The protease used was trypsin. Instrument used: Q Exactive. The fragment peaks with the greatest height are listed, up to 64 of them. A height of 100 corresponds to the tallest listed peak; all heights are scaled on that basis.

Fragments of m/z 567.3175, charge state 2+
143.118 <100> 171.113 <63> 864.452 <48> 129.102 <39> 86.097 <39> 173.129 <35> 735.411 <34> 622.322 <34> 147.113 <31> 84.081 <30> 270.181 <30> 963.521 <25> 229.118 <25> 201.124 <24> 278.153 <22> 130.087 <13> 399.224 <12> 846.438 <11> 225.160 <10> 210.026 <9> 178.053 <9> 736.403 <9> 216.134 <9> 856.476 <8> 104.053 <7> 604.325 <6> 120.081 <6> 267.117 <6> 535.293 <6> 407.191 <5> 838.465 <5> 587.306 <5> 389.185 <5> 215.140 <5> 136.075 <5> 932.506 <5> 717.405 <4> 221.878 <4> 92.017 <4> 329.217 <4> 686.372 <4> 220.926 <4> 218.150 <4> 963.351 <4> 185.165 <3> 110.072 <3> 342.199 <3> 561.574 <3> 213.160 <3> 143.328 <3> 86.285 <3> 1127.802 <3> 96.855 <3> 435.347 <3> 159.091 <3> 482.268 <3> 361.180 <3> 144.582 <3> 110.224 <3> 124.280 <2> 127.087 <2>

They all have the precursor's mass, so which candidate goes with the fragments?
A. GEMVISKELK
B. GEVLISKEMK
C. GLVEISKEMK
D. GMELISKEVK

C

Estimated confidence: secure
What each peak is: imm(K-NH3) (84.081) | imm(L/I) (86.097) | imm(M) (104.053) | y1-H2O (129.102) | y1-NH3 (130.087) | a2 (143.118) | y1 (147.113) | b2 (171.113) | internal-IS-CO (173.129) | internal-LV-CO (185.165) | internal-IS (201.124) | internal-LV (213.160) | internal-SK (216.134) | internal-VE (229.118) | b3 (270.181) | y2 (278.153) | internal-ISK (329.217) | y3-H2O (389.185) | b4 (399.224) | y3 (407.191) | y8++ (482.268) | y4 (535.293) | y5 (622.322) | y6-H2O (717.405) | y6 (735.411) | b8-H2O (838.465) | y7-H2O (846.438) | b8 (856.476) | y7 (864.452) | y8 (963.521)